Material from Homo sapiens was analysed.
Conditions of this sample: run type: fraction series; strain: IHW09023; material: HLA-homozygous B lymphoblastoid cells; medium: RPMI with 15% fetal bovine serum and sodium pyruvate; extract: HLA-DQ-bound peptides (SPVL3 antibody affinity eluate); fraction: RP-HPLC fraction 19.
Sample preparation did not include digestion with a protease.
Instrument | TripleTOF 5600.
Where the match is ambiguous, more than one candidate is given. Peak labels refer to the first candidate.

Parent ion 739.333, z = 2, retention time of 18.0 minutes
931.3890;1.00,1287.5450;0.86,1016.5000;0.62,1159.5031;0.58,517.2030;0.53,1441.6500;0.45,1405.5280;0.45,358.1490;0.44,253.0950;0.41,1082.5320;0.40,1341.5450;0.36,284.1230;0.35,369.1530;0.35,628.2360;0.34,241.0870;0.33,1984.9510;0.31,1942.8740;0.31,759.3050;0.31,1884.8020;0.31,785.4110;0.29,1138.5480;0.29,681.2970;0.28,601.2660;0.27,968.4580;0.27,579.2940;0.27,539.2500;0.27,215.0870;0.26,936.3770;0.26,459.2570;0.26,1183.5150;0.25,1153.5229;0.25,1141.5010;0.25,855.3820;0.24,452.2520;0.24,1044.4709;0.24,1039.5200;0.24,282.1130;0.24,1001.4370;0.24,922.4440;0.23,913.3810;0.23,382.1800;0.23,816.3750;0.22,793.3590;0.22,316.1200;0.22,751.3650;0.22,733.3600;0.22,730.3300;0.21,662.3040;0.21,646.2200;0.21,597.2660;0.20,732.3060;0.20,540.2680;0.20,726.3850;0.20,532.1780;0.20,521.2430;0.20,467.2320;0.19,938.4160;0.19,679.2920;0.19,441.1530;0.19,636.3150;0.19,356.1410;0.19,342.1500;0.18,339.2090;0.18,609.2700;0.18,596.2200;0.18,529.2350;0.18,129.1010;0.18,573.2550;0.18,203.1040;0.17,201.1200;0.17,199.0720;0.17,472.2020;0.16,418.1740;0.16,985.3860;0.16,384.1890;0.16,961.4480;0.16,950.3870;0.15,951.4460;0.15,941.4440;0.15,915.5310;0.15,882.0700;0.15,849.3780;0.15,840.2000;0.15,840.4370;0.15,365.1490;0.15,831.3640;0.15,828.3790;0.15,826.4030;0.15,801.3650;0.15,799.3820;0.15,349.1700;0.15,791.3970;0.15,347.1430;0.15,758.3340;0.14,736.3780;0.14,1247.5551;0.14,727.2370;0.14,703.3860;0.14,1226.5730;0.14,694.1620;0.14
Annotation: b2 at 253.0950, DIDQ internal at 472.2020, b4 at 517.2030, b5-H2O at 628.2360, y6 at 662.3040, prec-H2O++ at 730.3300, b7 at 816.3750, b8-H2O at 913.3810, b8 at 931.3890, y9 at 961.4480, b9 at 1044.4709, b10-H2O at 1141.5010, b10 at 1159.5031, b11 at 1287.5450
Interpretation: DHTYEGLDIDQTA, 90%
PTMs: none
Molecular formula: C62H92N16O26
Source protein: B-cell antigen receptor complex-associated protein beta chain (CD79B, P40259)
Protein positions: 193-205
Taxon: Homo sapiens
Neutral mass: 1476.651 Da
Order not fixed by the main ion series: D1-H2, T3-Y4, E5-L7, T12-A13